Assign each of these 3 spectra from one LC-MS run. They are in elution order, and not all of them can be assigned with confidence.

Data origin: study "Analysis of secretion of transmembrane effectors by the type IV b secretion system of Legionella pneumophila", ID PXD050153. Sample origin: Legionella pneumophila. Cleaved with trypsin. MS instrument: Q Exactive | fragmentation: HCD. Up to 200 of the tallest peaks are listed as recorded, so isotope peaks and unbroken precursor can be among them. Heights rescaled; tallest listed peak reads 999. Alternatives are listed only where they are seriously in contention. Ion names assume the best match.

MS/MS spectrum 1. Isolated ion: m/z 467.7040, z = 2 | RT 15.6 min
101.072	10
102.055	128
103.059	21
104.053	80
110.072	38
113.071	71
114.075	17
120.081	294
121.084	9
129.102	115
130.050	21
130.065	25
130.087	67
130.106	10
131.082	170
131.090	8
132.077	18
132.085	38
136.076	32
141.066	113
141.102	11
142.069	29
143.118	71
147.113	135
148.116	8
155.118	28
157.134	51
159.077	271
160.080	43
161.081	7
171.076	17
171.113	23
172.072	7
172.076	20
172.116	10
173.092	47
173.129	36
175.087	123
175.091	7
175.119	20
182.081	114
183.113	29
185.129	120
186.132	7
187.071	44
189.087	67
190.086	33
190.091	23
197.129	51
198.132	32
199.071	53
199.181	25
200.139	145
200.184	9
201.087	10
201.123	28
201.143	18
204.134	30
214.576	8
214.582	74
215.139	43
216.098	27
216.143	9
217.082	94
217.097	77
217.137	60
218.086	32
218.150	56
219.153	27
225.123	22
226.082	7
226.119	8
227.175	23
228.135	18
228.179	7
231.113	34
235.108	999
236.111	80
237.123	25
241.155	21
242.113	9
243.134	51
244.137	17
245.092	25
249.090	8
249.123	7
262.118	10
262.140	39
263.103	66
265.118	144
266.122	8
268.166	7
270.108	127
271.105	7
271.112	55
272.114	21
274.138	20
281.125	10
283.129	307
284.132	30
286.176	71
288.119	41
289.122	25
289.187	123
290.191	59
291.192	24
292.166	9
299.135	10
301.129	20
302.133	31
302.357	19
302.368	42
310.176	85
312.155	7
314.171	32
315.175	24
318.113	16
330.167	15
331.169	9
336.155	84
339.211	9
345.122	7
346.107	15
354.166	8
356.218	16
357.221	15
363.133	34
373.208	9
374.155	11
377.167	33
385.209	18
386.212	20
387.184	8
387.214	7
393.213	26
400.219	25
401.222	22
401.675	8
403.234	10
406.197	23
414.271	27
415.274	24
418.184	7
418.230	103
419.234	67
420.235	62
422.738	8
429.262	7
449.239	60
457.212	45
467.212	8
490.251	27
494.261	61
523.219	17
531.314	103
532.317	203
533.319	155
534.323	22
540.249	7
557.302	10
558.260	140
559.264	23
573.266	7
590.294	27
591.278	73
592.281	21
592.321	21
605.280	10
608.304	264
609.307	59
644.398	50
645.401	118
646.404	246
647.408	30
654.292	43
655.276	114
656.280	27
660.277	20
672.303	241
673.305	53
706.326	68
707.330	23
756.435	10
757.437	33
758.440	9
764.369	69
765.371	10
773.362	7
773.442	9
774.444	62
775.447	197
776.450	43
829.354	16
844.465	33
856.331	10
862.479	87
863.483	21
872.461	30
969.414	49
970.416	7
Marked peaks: 147.11 [y1], 310.18 [y2], 457.21 [y3], 558.26 [y4], 672.30 [y5], 263.10 [b2], 129.10 [y1-H2O], 130.09 [y1-NH3], 292.17 [y2-H2O], 393.21 [y3-CH4SO], 494.26 [y4-CH4SO], 540.25 [y4-H2O], 608.30 [y5-CH4SO], 654.29 [y5-H2O], 655.28 [y5-NH3], 401.68 [y6-NH3^2], 245.09 [b2-H2O], 235.11 [a2], 345.12 [internal NTM(ox)-H2O], 363.13 [internal NTM(ox)], 104.05 [Imm-M], 120.08 [Imm-F], 136.08 [Imm-Y], 121.08 [Imm-F isotope], 131.09 [y1-NH3 isotope], 148.12 [y1 isotope], 236.11 [a2 isotope], 559.26 [y4 isotope], 609.31 [y5-CH4SO isotope], 656.28 [y5-NH3 isotope], 673.31 [y5 isotope]
Sequence: DFNTM(ox)YK - 90%
Probable second peptide in the scan: ASEIIEAAK, charge 2, m/z 466.26; its peaks: 159.08 [b2], 218.15 [y2], 288.12 [b3], 289.19 [y3], 418.23 [y4], 531.31 [y5], 644.40 [y6], 773.44 [y7]

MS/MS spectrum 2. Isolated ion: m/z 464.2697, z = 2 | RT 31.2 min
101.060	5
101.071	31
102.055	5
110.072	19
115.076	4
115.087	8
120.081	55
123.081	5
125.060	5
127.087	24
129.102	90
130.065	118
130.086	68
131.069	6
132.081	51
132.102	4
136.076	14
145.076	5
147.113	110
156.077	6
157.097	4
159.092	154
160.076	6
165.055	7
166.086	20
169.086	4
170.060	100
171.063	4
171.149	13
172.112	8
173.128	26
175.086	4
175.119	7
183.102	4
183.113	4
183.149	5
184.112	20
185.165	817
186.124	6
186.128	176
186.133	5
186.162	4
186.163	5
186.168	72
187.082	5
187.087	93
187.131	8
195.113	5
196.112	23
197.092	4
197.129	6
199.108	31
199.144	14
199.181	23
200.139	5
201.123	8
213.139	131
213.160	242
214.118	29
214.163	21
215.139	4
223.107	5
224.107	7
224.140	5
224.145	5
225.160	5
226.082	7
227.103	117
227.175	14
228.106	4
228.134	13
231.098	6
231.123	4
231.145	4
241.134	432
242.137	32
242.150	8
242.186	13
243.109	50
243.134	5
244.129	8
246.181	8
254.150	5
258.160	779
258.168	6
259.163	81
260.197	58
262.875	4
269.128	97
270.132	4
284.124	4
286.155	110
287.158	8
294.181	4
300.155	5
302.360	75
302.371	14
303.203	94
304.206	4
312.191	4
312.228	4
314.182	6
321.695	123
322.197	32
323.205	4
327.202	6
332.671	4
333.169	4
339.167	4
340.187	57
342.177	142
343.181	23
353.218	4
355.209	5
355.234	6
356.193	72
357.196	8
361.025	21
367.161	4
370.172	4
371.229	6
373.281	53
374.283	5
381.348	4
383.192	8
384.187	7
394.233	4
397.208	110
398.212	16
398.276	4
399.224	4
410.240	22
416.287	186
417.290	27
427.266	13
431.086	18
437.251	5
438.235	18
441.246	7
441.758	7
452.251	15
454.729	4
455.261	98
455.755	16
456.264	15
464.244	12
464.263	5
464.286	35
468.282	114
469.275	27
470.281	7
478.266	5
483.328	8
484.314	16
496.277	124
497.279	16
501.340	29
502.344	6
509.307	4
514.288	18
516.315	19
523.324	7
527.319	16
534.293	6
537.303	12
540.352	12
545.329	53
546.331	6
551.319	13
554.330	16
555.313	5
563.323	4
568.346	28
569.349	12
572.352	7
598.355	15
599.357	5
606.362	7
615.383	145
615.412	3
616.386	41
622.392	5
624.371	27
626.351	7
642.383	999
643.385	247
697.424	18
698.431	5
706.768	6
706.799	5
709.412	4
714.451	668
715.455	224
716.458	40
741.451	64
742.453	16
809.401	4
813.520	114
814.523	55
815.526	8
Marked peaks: -
Sequence: no reliable match

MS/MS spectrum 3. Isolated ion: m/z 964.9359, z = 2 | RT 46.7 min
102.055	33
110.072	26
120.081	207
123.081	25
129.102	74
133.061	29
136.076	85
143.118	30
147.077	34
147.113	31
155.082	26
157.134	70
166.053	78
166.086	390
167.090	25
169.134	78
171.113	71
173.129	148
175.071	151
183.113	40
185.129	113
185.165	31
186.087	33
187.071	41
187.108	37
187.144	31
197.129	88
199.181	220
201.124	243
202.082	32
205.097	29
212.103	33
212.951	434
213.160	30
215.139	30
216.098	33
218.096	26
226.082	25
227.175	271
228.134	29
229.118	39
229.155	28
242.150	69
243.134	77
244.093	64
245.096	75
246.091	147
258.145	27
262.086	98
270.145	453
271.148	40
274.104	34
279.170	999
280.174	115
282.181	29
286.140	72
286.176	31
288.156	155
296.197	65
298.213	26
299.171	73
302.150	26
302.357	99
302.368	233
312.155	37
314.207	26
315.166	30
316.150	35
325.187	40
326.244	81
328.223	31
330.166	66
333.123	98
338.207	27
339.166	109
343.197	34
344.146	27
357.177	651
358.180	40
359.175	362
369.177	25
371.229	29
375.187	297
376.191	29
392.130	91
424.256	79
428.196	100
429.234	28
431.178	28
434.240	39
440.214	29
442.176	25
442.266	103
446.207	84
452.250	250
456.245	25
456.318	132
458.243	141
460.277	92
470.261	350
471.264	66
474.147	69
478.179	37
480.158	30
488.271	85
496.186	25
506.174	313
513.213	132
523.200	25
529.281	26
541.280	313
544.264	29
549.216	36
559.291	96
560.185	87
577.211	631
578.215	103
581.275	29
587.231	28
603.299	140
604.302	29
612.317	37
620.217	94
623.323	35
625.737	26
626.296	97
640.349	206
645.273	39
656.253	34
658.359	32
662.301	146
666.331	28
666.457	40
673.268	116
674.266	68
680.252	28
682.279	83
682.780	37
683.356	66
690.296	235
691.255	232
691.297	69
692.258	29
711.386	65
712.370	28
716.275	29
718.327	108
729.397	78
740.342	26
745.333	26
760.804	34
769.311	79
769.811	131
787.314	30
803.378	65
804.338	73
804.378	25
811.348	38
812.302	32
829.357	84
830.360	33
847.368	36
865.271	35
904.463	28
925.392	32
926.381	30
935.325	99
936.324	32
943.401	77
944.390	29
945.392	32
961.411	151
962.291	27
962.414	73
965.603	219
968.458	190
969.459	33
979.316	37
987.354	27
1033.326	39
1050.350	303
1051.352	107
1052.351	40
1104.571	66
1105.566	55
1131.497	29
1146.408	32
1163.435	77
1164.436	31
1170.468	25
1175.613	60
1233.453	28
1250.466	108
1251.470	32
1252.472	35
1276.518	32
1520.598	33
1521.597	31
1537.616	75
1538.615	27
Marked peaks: -
Sequence: not identified